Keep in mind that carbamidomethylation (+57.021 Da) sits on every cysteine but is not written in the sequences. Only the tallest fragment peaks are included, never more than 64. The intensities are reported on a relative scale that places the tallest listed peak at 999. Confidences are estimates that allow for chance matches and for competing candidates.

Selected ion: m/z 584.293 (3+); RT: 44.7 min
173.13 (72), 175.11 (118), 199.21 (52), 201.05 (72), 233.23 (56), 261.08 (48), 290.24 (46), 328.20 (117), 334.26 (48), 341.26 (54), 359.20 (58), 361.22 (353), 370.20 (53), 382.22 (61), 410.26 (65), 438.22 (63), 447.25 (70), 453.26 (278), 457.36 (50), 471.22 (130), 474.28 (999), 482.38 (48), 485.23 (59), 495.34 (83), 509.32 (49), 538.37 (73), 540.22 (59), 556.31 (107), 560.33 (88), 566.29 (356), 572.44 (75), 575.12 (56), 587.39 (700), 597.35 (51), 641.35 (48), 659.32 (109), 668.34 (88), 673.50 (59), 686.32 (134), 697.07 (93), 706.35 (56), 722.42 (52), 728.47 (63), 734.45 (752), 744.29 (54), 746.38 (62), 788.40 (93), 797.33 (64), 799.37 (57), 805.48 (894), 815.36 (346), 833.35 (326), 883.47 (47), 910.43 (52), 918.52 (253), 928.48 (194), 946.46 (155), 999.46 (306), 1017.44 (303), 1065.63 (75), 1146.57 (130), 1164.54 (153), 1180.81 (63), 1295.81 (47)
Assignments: 173.13 a2 | 175.11 y1 | 201.05 b2 | 290.24 y2 | 341.26 b4-H2O | 359.20 b4 | 361.22 y3 | 438.22 b5-H2O | 474.28 y4 | 509.32 b10++ | 587.39 y5 | 668.34 b7-H2O | 686.32 b7 | 697.07 y12++ | 722.42 b14-H2O++ | 734.45 y6 | 788.40 y7-NH3 or b15++ | 805.48 y7 | 815.36 b8-H2O | 833.35 b8 | 918.52 y8 | 928.48 b9-H2O | 946.46 b9 | 999.46 b10-H2O | 1017.44 b10 | 1065.63 y9 | 1146.57 b11-H2O | 1164.54 b11 | 1180.81 y10 | 1295.81 y11
Plausible peptides:
  AEGTPDDFLAFLIADR (prob. 0.99)
Modifications: none
Chemical formula: C79H119N19O26
Bonds covered: 13 of 15
Precursor neutral mass: 1749.857 Da

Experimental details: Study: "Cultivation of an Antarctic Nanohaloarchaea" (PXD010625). Recorded for this sample: run type: fraction series; organism: Candidatus Nanohaloarchaeum antarcticus with Halorubrum lacusprofundi (enrichment co-culture); material: cells (whole cell protein extract); extract: SDS-PAGE gel slice, in-gel trypsin digest; fraction: gel slice below 52 kDa. The proteins had been digested by trypsin. The peptides were measured on Orbitrap Fusion Lumos. Fragment tolerance: 0.5 m/z.